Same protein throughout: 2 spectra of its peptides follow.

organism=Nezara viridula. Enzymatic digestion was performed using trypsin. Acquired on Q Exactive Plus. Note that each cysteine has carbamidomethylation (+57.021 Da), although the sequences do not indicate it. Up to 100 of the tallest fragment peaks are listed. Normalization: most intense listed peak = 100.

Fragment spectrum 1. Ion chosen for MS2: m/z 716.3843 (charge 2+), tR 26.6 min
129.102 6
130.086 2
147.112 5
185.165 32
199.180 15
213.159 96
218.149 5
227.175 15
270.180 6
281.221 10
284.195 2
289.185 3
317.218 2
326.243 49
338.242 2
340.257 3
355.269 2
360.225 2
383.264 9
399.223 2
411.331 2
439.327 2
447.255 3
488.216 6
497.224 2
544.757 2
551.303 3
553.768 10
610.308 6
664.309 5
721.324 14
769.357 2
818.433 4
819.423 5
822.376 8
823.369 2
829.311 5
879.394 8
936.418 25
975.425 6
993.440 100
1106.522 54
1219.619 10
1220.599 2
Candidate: VLILGGGTGGCSAAAK [0.99]
Ion assignments: 993.440 y12; 213.159 b2; 1106.522 y13; 326.243 b3; 185.165 a2; 936.418 y11; 227.175 int LI; 199.180 int LI-CO; 721.324 y8; 553.768 y13(2+); 879.394 y10; 822.376 y9; 129.102 y1-H2O; 610.308 y14(2+); 975.425 y12-H2O; 488.216 y12-H2O(2+); 147.112 y1; 218.149 y2; 664.309 y7; 289.185 y3; 447.255 y5; 340.257 int LIL; 411.331 a4; 439.327 b4; 130.086 y1-NH3; 497.224 y12(2+); 544.757 y13-H2O(2+); 284.195 int ILG; 360.225 y4

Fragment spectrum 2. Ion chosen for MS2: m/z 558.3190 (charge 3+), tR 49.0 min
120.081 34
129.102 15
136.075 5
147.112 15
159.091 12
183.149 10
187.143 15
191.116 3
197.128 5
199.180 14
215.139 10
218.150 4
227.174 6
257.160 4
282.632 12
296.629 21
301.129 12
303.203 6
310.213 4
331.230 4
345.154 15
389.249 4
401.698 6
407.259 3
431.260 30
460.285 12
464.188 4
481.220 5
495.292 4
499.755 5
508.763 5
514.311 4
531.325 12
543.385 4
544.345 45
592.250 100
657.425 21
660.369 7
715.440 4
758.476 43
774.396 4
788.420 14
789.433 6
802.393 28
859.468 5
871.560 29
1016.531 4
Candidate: HYYQPLLTLIGAGVK [0.99]
Ion assignments: 592.250 b4; 544.345 y6; 758.476 y8; 431.260 y5; 871.560 y9; 802.393 b6; 657.425 y7; 296.629 b4(2+); 187.143 int LT-CO; 345.154 b5(2+); 147.112 y1; 129.102 y1-H2O; 199.180 int LL-CO; 301.129 b2; 215.139 int LT; 401.698 b6(2+); 303.203 y3; 227.174 int LL; 136.075 imm. Y; 499.755 b8-H2O(2+); 197.128 int LT-H2O; 508.763 b8(2+); 774.396 a6; 464.188 b3

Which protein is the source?
Sulfide:quinone oxidoreductase, mitochondrial (NEZAVI_LOCUS10604, A0A9P0HGR7).

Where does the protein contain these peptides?
VLILGGGTGGCSAAAK (31-46), HYYQPLLTLIGAGVK (65-79).

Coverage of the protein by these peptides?
Residues covered: 31; residues in the protein: 441; coverage: 7%.